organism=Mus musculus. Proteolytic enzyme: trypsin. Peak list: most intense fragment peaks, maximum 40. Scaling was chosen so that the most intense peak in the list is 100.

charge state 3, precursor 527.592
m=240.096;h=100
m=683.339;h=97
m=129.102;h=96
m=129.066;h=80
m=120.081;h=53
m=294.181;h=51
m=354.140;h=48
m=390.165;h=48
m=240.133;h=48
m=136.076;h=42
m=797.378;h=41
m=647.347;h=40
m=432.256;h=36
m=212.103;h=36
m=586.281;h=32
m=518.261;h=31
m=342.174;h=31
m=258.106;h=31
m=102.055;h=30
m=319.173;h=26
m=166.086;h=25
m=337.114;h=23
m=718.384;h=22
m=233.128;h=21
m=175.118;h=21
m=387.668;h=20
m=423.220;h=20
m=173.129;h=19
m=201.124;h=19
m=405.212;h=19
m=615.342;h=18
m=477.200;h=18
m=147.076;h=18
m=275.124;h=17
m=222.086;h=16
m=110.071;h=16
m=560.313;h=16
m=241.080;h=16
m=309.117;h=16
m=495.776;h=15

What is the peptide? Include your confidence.
  HHMALDSAASQLSGR 99%

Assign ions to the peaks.
y6 647.347
y4 432.256
y3 319.173
y7 718.384
y1 175.118
b7-H2O²⁺ 387.668
b4 477.200
b2 275.124
Imm-H 110.071
y5 560.313

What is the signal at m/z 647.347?
The peak at m/z 647.347 is assigned to y6, which represents the last 6 residues (SQLSGR), charge 1+.

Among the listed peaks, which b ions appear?
b2 and b4.